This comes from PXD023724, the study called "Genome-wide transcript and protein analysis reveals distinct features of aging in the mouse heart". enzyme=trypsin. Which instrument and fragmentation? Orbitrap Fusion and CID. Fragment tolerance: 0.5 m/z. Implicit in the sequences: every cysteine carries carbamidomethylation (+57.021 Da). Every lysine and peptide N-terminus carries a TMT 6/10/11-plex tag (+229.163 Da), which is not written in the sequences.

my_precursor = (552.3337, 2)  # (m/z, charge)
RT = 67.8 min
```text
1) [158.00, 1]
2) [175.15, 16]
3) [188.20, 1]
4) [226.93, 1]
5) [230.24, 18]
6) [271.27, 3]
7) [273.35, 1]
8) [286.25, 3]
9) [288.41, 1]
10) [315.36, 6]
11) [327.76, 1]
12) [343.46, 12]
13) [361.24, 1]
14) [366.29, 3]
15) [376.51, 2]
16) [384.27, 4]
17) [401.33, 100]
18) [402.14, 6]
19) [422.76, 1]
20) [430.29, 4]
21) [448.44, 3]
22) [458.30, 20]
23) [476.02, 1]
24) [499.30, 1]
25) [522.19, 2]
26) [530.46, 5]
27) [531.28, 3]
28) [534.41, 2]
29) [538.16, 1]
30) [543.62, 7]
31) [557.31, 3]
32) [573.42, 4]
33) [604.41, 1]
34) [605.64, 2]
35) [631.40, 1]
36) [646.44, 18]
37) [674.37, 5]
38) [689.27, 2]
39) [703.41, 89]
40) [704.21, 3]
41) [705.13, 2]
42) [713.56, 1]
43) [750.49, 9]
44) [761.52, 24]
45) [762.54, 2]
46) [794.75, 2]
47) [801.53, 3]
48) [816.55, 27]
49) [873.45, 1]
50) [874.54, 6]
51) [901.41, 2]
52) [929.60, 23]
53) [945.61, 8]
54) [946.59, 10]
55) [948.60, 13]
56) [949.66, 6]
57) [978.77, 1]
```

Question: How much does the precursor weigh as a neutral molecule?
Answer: Applying (m/z − 1.00728) × 2 yields 1102.653 Da.

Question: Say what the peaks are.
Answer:
* 401.33 = y3
* 703.41 = b5
* 816.55 = b6
* 761.52 = y7
* 929.60 = b7
* 175.15 = y1
* 343.46 = b1
* 315.36 = a1
* 402.14 = y3 M+1
* 674.37 = y6
* 430.29 = b2
* 384.27 = y3-17
* 573.42 = y5
* 271.27 = y2-17
* 762.54 = y7 M+1

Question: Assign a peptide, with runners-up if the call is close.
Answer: LSTGDLLR
Probability correct: 0.99